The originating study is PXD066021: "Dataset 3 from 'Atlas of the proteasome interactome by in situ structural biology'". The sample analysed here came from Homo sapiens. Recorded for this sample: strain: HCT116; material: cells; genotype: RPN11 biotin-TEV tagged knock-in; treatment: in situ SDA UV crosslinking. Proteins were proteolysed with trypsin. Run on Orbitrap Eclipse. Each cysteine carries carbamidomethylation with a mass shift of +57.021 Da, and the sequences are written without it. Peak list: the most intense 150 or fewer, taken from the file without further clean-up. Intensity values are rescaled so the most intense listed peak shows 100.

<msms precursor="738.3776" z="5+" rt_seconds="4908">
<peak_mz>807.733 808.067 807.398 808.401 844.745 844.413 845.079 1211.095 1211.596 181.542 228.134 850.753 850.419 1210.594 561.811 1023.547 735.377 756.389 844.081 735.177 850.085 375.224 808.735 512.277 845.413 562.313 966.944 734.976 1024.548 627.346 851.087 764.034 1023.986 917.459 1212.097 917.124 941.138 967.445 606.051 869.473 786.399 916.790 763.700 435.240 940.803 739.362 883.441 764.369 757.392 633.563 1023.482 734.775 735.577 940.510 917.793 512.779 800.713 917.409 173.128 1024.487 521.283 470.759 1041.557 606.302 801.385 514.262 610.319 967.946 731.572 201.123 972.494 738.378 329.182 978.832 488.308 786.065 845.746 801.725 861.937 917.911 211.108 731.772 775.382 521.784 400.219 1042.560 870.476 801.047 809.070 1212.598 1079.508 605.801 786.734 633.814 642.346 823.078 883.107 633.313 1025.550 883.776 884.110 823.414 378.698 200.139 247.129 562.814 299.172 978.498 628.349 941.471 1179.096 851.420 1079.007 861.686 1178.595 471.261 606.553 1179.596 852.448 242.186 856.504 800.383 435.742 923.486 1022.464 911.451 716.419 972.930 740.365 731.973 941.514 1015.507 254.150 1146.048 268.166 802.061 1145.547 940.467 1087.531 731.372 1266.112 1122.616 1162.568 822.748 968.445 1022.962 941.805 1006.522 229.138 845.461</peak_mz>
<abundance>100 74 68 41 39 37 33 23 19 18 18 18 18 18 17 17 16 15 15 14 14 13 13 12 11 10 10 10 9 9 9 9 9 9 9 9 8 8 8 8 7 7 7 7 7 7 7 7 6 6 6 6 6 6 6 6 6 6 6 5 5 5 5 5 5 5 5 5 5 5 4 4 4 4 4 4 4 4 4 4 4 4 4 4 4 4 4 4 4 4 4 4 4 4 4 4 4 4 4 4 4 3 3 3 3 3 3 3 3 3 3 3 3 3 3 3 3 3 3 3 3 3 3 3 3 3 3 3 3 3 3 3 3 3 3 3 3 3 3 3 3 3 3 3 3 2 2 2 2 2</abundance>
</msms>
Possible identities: {"LNATNIELATVQPGQNFHM[+15.9949]FTKEELEEVIKDI": 0.98}
Modified residues: oxidation on M19
Molecular formula: C163H259N41O54S
Backbone bonds with an ion: 16 of 31
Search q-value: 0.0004
Protein match: Proteasome subunit alpha type-5 (PSMA5, P28066)
Peak annotations:
| m/z | ion |
|---|---|
| 247.13 | y2 |
| 375.22 | y3 |
| 488.31 | y4 |
| 716.42 | y6 |
| 845.46 | y7 |
| 1210.59 | y20++ |
| 807.40 | y20+++ |
| 850.09 | y21+++ |
| 883.11 | y22+++ |
| 916.79 | y23+++ |
| 940.47 | y24+++ |
| 228.13 | b2 |
| 299.17 | b3 |
| 400.22 | b4 |
| 514.26 | b5 |
| 627.35 | b6 |
| 756.39 | b7 |
| 869.47 | b8 |
| 940.51 | b9 |
| 1041.56 | b10 |
| 861.94 | y14-NH3++ |
| 1178.60 | y20-CH4SO++ |
| 1266.11 | y21-NH3++ |
| 211.11 | b2-NH3 |
| 610.32 | b6-NH3 |
| 852.45 | b8-NH3 |
| 923.49 | b9-NH3 |
| 1023.55 | b10-H2O |
| 1122.62 | b11-H2O |
| 200.14 | a2 |
| 734.78 | precursor-H2O^5 |
| 734.98 | precursor-NH3^5 |
| 738.38 | precursor^5 |
| 173.13 | int(TV-CO) |
| 201.12 | int(TV) |
| 242.19 | int(IK) |
| 329.18 | int(TNI) |
| 229.14 | b2 iso1 |
| 628.35 | b6 iso1 |
| 735.18 | precursor-NH3^5 iso1 |
| 735.38 | precursor-NH3^5 iso2 |
| 735.58 | precursor-NH3^5 iso3 |
| 757.39 | b7 iso1 |
| 807.73 | y20+++ iso1 |
| 808.07 | y20+++ iso2 |
| 808.40 | y20+++ iso3 |
| 850.42 | y21+++ iso1 |
| 850.75 | y21+++ iso2 |
| 851.09 | y21+++ iso3 |
| 870.48 | b8 iso1 |
| 883.44 | y22+++ iso1 |
| 883.78 | y22+++ iso2 |
| 884.11 | y22+++ iso3 |
| 917.12 | y23+++ iso1 |
| 917.46 | y23+++ iso2 |
| 917.79 | y23+++ iso3 |
| 940.80 | y24+++ iso1 |
| 941.14 | y24+++ iso2 |
| 941.47 | y24+++ iso3 |
| 1024.55 | b10-H2O iso1 |
| 1025.55 | b10-H2O iso2 |
| 1042.56 | b10 iso1 |
| 1179.10 | y20-CH4SO++ iso1 |
| 1179.60 | y20-CH4SO++ iso2 |
| 1211.10 | y20++ iso1 |
| 1211.60 | y20++ iso2 |
| 1212.10 | y20++ iso3 |